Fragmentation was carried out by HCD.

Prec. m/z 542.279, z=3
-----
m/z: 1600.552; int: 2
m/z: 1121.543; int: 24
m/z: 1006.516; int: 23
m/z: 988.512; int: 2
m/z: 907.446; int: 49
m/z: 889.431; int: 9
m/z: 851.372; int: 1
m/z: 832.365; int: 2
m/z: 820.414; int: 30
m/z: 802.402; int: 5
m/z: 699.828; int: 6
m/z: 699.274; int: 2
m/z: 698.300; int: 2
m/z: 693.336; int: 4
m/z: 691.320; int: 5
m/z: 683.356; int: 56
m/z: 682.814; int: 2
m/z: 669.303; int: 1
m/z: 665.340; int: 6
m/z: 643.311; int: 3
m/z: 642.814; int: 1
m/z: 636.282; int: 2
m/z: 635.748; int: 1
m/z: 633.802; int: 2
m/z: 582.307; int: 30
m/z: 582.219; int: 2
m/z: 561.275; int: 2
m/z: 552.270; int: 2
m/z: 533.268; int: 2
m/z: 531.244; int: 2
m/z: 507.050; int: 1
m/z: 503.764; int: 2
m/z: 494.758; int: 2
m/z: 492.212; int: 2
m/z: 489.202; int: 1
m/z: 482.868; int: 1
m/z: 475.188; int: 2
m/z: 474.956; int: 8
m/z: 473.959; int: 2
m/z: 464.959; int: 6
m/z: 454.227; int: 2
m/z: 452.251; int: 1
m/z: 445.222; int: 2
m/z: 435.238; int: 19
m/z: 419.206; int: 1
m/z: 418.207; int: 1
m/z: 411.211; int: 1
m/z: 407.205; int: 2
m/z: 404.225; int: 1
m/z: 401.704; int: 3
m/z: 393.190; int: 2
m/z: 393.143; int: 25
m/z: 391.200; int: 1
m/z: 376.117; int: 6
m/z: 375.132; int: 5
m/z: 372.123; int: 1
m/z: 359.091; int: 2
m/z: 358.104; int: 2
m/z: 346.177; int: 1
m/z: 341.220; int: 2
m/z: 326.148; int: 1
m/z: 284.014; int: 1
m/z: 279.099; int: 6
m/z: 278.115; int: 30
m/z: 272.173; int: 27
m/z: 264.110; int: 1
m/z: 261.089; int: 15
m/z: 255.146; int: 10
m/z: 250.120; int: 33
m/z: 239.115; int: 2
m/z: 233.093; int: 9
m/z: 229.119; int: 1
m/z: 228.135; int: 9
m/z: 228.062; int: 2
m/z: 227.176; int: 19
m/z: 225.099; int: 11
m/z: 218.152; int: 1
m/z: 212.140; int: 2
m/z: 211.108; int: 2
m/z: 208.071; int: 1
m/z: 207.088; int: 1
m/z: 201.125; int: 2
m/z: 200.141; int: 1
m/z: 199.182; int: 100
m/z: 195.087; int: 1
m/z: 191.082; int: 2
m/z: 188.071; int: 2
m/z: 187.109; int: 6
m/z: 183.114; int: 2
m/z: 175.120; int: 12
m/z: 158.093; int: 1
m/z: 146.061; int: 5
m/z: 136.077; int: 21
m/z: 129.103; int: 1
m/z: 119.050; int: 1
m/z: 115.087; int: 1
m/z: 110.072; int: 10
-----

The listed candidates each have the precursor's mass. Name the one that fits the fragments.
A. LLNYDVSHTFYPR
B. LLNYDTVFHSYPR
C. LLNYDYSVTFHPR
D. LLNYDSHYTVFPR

The answer is LLNYDVSHTFYPR, option A. Tally of matched b and y ions: 16 for A, 12 for B, 10 for C and 10 for D.

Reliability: very high
Peak identities: 199.18: a(2), 683.36: y(5), 907.45: y(7), 250.12: int NY-CO, 820.41: y(6), 582.31: y(4), 278.12: int NY, 272.17: y(2), 393.14: int NYD, 1121.54: y(9), 1006.52: y(8), 136.08: immonium Y, 435.24: y(3), 227.18: b(2), 175.12: y(1), 225.10: int SH, 110.07: immonium H, 255.15: y(2)-NH3, 228.14: int LN, 889.43: y(7)-H2O, 699.83: y(11) 2+, 279.10: int YD, 187.11: int VS, 665.34: y(5)-H2O, 691.32: y(11)-NH3 2+, 802.40: y(6)-H2O, 401.70: y(6)-H2O 2+, 445.22: y(7)-H2O 2+, 503.76: y(8) 2+, 239.12: int HT, 552.27: y(9)-H2O 2+, 341.22: b(3), 492.21: int NYDV, 633.80: y(10)-H2O 2+, 988.51: y(8)-H2O, 454.23: y(7) 2+, 494.76: y(8)-H2O 2+, 561.28: y(9) 2+, 158.09: y(1)-NH3, 326.15: int SHT, 200.14: int LN-CO, 391.20: int LNY, 642.81: y(10) 2+, 418.21: y(3)-NH3, 207.09: int SH-H2O